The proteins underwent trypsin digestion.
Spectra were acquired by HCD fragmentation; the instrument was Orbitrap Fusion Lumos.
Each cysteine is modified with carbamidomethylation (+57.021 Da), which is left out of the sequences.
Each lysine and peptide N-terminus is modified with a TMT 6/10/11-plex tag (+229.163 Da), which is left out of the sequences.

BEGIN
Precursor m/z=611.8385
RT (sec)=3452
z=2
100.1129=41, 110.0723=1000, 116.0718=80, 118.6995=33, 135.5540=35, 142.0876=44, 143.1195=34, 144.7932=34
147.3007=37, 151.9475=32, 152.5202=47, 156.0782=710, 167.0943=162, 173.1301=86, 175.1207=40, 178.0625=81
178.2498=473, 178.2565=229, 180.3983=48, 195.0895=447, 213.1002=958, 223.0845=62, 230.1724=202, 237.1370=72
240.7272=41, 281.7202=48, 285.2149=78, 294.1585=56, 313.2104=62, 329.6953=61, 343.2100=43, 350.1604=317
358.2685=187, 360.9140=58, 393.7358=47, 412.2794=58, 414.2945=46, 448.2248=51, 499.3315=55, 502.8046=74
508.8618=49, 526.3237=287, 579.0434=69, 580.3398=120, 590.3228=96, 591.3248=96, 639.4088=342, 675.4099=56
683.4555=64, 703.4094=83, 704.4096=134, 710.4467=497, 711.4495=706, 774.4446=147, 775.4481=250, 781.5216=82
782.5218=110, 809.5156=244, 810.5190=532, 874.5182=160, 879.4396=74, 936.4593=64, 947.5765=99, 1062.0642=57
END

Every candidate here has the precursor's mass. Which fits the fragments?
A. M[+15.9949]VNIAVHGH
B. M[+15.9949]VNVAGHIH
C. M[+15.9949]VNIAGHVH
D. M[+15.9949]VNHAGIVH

M[+15.9949]VNIAVHGH, listed as A.

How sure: 0.99
Explained peaks:
  156.0782 y1
  213.1002 y2
  350.1604 y3
  590.3228 b3
  703.4094 b4
  774.4446 b5
  195.0895 y2-H2O
  412.2794 b2-CH4SO
  526.3237 b3-CH4SO
  639.4088 b4-CH4SO
  710.4467 b5-CH4SO
  809.5156 b6-CH4SO
  675.4099 a4
  294.1585 internal VHG
  110.0723 imm H
  230.1724 intact tag